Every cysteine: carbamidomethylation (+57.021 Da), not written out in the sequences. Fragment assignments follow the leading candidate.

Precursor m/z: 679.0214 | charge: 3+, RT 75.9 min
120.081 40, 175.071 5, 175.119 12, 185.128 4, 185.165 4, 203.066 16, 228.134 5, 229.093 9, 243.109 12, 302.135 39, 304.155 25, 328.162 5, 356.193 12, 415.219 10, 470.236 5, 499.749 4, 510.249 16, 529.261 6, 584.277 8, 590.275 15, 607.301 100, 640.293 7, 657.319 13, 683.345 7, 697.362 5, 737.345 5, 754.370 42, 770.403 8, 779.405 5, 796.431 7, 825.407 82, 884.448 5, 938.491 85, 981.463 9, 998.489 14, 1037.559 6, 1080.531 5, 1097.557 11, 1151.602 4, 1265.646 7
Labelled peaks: 120.081 [Imm-F], 175.071 [a2], 175.119 [y1], 185.128 [int(LA)], 203.066 [b2], 228.134 [int(IN)], 229.093 [int(NN)], 243.109 [int(NQ)], 302.135 [b3], 304.155 [y5++], 328.162 [int(NNV)], 356.193 [int(INQ)], 415.219 [b4], 470.236 [int(NQIN)], 510.249 [y4], 529.261 [b5], 590.275 [y5-NH3], 607.301 [y5], 640.293 [b6-NH3], 657.319 [b6], 737.345 [y6-NH3], 754.370 [y6], 770.403 [b7], 825.407 [y7], 884.448 [b8], 938.491 [y8], 981.463 [b9-NH3], 998.489 [b9], 1037.559 [y9], 1080.531 [b10-NH3], 1097.557 [b10], 1151.602 [y10], 1265.646 [y11]
Interpretation: SDVINQINNVLAFPGMFR
Confidence: 0.99
Calculated mass: 2034.0357 Da
Matched intensity: 94%
Backbone bonds with an ion: 14 of 17
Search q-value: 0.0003
Protein: NAD-dependent malic enzyme (GQ588_06390, A0A857DG73)
Neutral mass: 2034.042 Da
Order not shown by the fragments: S1-D2, G15-F17

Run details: Proteins were subjected to digestion with trypsin. The instrument was Orbitrap Exploris 480, and the fragmentation method was HCD.